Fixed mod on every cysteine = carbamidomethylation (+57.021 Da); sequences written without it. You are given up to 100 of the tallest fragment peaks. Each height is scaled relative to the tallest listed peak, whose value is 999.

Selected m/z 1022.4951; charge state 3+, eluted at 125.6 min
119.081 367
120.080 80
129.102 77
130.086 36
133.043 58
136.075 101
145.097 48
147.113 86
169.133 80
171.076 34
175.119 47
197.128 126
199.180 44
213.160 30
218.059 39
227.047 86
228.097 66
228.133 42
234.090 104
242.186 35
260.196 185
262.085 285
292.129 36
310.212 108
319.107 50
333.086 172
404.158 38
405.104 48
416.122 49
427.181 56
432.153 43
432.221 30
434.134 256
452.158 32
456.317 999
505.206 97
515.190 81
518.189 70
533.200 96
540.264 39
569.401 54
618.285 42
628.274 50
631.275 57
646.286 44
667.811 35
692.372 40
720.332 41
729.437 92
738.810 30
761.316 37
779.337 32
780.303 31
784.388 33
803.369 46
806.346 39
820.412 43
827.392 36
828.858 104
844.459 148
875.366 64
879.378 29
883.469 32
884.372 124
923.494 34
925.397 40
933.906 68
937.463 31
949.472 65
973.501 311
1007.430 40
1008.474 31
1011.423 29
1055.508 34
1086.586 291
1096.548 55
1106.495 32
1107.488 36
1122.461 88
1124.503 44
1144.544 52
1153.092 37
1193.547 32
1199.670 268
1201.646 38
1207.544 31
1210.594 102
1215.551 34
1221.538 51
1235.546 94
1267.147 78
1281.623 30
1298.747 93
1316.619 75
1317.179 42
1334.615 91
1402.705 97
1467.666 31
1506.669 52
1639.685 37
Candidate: TCGDVLDNLRGDCYQVLIEDCIPVLK
Chance of being right: 0.99
Calculated monoisotopic mass: 3064.4668 Da
Error: -1.1 ppm
Explained intensity: 67%
Backbone bonds with an ion: 20 of 25
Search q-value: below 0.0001
From protein: Spermine synthase (Sms, P97355)
Measured neutral mass: 3064.463 Da
Order not shown by the fragments: T1-C2, L9-R10, G11-C13, P23-V24
Fragment annotation: 129.102 y1-H2O; 130.086 y1-NH3; 133.043 imm. C(cam); 136.075 imm. Y; 147.113 y1; 169.133 internal PV-CO; 197.128 internal PV; 213.160 internal VL; 218.059 internal CG; 228.133 internal NL; 234.090 a2; 242.186 y2-H2O; 260.196 y2; 262.085 b2; 292.129 internal YQ; 310.212 internal IPV; 319.107 b3; 333.086 internal CGD; 405.104 internal EDC; 416.122 b4-H2O; 432.153 internal CGDV; 434.134 b4; 452.158 internal CYQ; 456.317 y4; 505.206 a5; 515.190 b5-H2O; 518.189 internal IEDC; 533.200 b5; 569.401 y5; 628.274 b6-H2O; 646.286 b6; 729.437 y6; 738.810 b13++; 761.316 b7; 844.459 y7; 875.366 b8; 884.372 b15++; 925.397 b16-NH3++; 933.906 b16++; 973.501 y8; 1086.586 y9; 1144.544 b10; 1153.092 y19++; 1199.670 y10; 1210.594 y20++; 1267.147 y21++; 1298.747 y11; 1402.705 y24++; 1639.685 b14

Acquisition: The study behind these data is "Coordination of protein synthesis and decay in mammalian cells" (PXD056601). Derived from Mus musculus. Enzyme: trypsin. Data were collected with HCD fragmentation on Orbitrap Exploris 480.